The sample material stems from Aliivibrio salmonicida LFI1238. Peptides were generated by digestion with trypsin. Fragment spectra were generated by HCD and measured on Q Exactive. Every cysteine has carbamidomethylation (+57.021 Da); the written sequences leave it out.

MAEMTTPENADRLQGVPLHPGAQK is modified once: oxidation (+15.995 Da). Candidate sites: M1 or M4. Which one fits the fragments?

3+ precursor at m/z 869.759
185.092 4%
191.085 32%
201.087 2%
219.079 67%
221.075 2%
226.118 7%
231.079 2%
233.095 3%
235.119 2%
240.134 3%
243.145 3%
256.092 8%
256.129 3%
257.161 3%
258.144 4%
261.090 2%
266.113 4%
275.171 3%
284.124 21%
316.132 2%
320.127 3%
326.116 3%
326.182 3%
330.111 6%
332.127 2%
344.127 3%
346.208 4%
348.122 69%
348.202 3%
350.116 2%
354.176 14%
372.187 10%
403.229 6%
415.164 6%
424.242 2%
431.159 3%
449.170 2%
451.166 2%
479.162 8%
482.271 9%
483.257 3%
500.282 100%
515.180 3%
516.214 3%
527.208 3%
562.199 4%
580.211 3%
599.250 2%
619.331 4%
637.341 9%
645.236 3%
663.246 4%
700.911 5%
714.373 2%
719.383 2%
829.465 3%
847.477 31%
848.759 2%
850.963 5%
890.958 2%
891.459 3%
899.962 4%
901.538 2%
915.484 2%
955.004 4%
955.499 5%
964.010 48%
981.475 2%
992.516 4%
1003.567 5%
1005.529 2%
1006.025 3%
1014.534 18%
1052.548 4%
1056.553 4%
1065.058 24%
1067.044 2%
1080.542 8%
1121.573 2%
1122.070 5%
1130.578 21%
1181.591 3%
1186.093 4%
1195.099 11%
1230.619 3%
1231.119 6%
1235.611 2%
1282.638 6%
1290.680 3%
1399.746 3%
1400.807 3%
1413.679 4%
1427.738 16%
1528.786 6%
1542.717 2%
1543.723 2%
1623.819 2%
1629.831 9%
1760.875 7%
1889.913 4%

There is a fit between b2 at 219.079, b3 at 348.122 and y21++ at 1130.578 and M1, and none between b2 at 219.079, b3 at 348.122 and y21++ at 1130.578 and M4. Localized to M1: M(ox)AEMTTPENADRLQGVPLHPGAQK.

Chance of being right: 99%
Peaks accounted for:
191.09 → a2
201.09 → int. AE
219.08 → b2
226.12 → int. PGA
233.10 → int. MT
235.12 → int. HP
257.16 → y2-H2O
258.14 → y2-NH3
261.09 → int. EM
275.17 → y2
284.12 → b3-CH4SO
320.13 → a3
330.11 → b3-H2O
332.13 → int. AEM
346.21 → y3
348.12 → b3
348.20 → int. PLH
354.18 → int. PGAQ
403.23 → y4
415.16 → b4-CH4SO
424.24 → y8++
451.17 → a4
479.16 → b4
483.26 → y5-NH3
500.28 → y5
516.21 → b5-CH4SO
527.21 → int. PENAD
562.20 → b5-H2O
580.21 → b5
637.34 → y6
663.25 → b6-H2O
700.91 → y13++
847.48 → y8
850.96 → y16++
915.48 → y17++
955.00 → y18-H2O++
955.50 → y18-NH3++
964.01 → y18++
1003.57 → y10
1005.53 → y19-H2O++
1006.03 → y19-NH3++
1014.53 → y19++
1056.55 → y20-NH3++
1065.06 → y20++
1121.57 → y21-H2O++
1122.07 → y21-NH3++
1130.58 → y21++
1186.09 → y22-H2O++
1195.10 → y22++
1230.62 → y23++
1231.12 → y23++ isotope
1400.81 → y13